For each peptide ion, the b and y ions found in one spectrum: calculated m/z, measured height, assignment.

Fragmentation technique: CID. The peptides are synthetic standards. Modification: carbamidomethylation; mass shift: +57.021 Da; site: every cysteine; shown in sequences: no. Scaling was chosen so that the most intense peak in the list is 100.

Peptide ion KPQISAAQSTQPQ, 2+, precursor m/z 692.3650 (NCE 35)
226.155=2 = b2
244.129=36 = y2
313.187=1 = b6 2+
354.214=3 = b3
372.188=2 = y3
412.735=1 = b8 2+
456.251=1 = b9 2+
467.298=2 = b4
473.235=1 = y4
554.330=2 = b5
560.267=3 = y5
570.804=3 = b11 2+
619.330=11 = b12 2+
625.367=7 = b6
696.404=1 = b7
759.363=4 = y7
824.462=7 = b8
830.400=1 = y8
911.495=4 = b9
917.432=1 = y9
1012.542=10 = b10
1030.516=2 = y10
1140.601=100 = b11
1158.575=3 = y11
1237.654=3 = b12
1255.628=1 = y12

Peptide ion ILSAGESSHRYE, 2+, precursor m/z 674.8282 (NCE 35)
227.175=5 = b2
311.124=5 = y2
314.207=4 = b3
385.245=1 = b4
389.678=2 = y6 2+
442.266=2 = b5
454.199=9 = y7 2+
467.225=15 = y3
482.710=11 = y8 2+
518.228=17 = y9 2+
519.770=16 = b10 2+
561.744=100 = y10 2+
571.309=3 = b6
601.302=21 = b11 2+
604.284=17 = y4
618.286=34 = y11 2+
658.341=7 = b7
691.316=17 = y5
745.373=1 = b8
778.348=29 = y6
882.432=10 = b9
907.390=8 = y7
964.412=23 = y8
1035.449=9 = y9
1038.533=8 = b10
1122.481=30 = y10
1201.596=1 = b11
1235.565=1 = y11

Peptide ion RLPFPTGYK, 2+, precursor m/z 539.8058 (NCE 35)
270.192=12 = b2
283.153=1 = y5 2+
306.187=1 = b5 2+
310.176=21 = y2
356.687=2 = y6 2+
356.711=2 = b6 2+
367.198=37 = y3
367.245=37 = b3
385.221=4 = b7 2+
405.213=4 = y7 2+
461.755=1 = y8 2+
466.753=10 = b8 2+
468.245=10 = y4
514.314=100 = b4
565.298=63 = y5
611.366=6 = b5
712.366=41 = y6
712.414=41 = b6
769.436=86 = b7
809.419=31 = y7
922.503=17 = y8
932.499=93 = b8

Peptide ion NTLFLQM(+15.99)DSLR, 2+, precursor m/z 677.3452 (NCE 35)
216.098=11 = b2
288.203=7 = y2
319.152=1 = y5 2+
329.182=24 = b3
375.235=12 = y3
383.182=1 = y6 2+
439.724=2 = y7 2+
476.250=20 = b4
490.262=17 = y4
513.258=5 = y8 2+
569.800=53 = y9 2+
589.334=19 = b5
620.324=17 = y10 2+
637.297=36 = y5
717.393=8 = b6
765.356=58 = y6
864.428=9 = b7
878.440=76 = y7
979.455=11 = b8
1025.508=100 = y8
1066.487=5 = b9
1138.593=21 = y9
1179.571=10 = b10

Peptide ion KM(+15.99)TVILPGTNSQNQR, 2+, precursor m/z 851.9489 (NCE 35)
276.138=1 = b2
303.178=1 = y2
377.185=1 = b3
400.241=1 = b7 2+
417.220=1 = y3
424.204=1 = y7 2+
452.715=1 = y8 2+
476.254=4 = b4
479.276=1 = b9 2+
501.242=1 = y9 2+
536.297=1 = b10 2+
545.279=1 = y4
557.784=3 = y10 2+
579.813=1 = b11 2+
589.338=8 = b5
614.326=2 = y11 2+
632.311=2 = y5
702.422=24 = b6
714.384=2 = y13 2+
746.354=3 = y6
787.901=11 = y14 2+
799.475=3 = b7
847.402=1 = y7
856.496=1 = b8
904.423=4 = y8
957.544=2 = b9
1001.476=100 = y9
1071.587=2 = b10
1114.560=33 = y10
1158.619=2 = b11
1227.644=18 = y11
1286.677=1 = b12
1326.712=4 = y12
1400.720=1 = b13
1427.760=7 = y13
1528.779=1 = b14
1574.796=1 = y14

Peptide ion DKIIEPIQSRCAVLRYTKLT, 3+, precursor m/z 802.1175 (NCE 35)
233.150=1 = y2
244.129=2 = b2
300.174=1 = b5 2+
313.181=1 = y5 2+
357.213=6 = b3
361.245=1 = y3
391.232=1 = y6 2+
405.242=1 = b7 2+
462.292=1 = y4
469.271=1 = b8 2+
470.297=3 = b4
497.308=1 = y8 2+
599.340=4 = b5
625.356=1 = y5
696.393=2 = b6
706.372=1 = b12 2+
734.409=3 = y12 2+
781.457=3 = y6
809.477=1 = b7
812.448=1 = b14 2+
854.980=1 = y14 2+
894.541=2 = y7
903.506=58 = y15 2+
937.535=1 = b8
968.028=41 = y16 2+
972.030=1 = b16 2+
993.609=3 = y8
1022.554=1 = b17 2+
1024.567=100 = b9
1024.570=100 = y17 2+
1064.646=1 = y9
1081.112=61 = y18 2+
1086.602=7 = b18 2+
1143.144=1 = b19 2+
1145.159=1 = y19 2+
1180.668=1 = b10
1224.677=1 = y10
1340.699=1 = b11
1380.778=1 = y11
1411.736=1 = b12
1467.810=1 = y12
1510.805=1 = b13

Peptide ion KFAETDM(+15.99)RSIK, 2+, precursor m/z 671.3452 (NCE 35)
260.197=1 = y2
276.171=6 = b2
346.666=1 = b6 2+
347.208=2 = b3
347.229=2 = y3
476.250=6 = b4
498.234=2 = b8 2+
498.245=2 = y8 2+
503.330=3 = y4
533.763=11 = y9 2+
577.298=3 = b5
598.292=27 = b10 2+
607.298=100 = y10 2+
650.365=43 = y5
692.325=43 = b6
765.392=4 = y6
839.360=1 = b7
866.440=11 = y7
995.461=7 = b8
995.483=7 = y8
1066.520=10 = y9
1082.494=1 = b9
1195.578=9 = b10
1213.588=4 = y10

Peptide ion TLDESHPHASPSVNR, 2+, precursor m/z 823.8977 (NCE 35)
289.162=1 = y2
330.166=1 = b3
365.696=1 = y7 2+
388.230=1 = y3
434.225=1 = y8 2+
459.209=1 = b4
459.209=1 = b8 2+
475.262=1 = y4
482.752=3 = y9 2+
538.244=1 = b10 2+
546.241=1 = b5
551.281=2 = y10 2+
572.315=14 = y5
594.797=6 = y11 2+
630.286=1 = b12 2+
659.318=34 = y12 2+
659.347=34 = y6
679.820=1 = b13 2+
683.299=21 = b6
716.832=9 = y13 2+
730.384=14 = y7
736.842=1 = b14 2+
773.374=1 = y14 2+
780.352=2 = b7
867.443=9 = y8
917.411=6 = b8
964.496=100 = y9
988.448=12 = b9
1075.480=8 = b10
1101.555=4 = y10
1172.533=1 = b11
1188.587=2 = y11
1259.565=1 = b12
1317.629=1 = y12
1358.634=1 = b13
1432.656=1 = y13
1472.676=2 = b14

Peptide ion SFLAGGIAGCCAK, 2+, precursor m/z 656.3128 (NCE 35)
218.150=2 = y2
235.108=15 = b2
333.639=1 = y6 2+
348.192=25 = b3
378.181=8 = y3
419.229=18 = b4
447.202=1 = y9 2+
476.250=8 = b5
482.721=4 = y10 2+
533.272=8 = b6
538.211=17 = y4
539.263=33 = y11 2+
595.233=100 = y5
646.356=51 = b7
666.270=91 = y6
717.393=45 = b8
774.414=10 = b9
779.354=17 = y7
836.375=31 = y8
893.397=81 = y9
934.445=7 = b10
964.434=46 = y10
1077.518=6 = y11
1094.476=3 = b11
1165.513=13 = b12

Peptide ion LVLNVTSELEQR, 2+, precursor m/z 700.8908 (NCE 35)
213.160=5 = b2
303.178=12 = y2
326.244=5 = b3
381.193=1 = y6 2+
432.220=23 = y3
440.287=9 = b4
481.251=1 = y8 2+
539.355=30 = b5
545.304=26 = y4
594.815=85 = y10 2+
640.403=10 = b6
644.349=5 = y11 2+
674.347=32 = y5
727.435=5 = b7
761.379=40 = y6
856.477=8 = b8
862.427=100 = y7
961.495=20 = y8
969.562=11 = b9
1075.538=31 = y9
1098.604=7 = b10
1188.622=20 = y10
1226.663=6 = b11
1287.690=1 = y11

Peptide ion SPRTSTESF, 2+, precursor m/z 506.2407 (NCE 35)
166.086=33 = y1
185.092=1 = b2
253.118=56 = y2
265.140=1 = b5 2+
315.664=1 = b6 2+
341.193=7 = b3
380.185=6 = b7 2+
382.161=4 = y3
423.701=49 = b8 2+
442.241=3 = b4
462.725=3 = y8 2+
483.209=16 = y4
529.273=8 = b5
570.241=1 = y5
630.321=17 = b6
671.288=5 = y6
759.363=100 = b7
827.389=2 = y7
846.395=63 = b8
924.442=1 = y8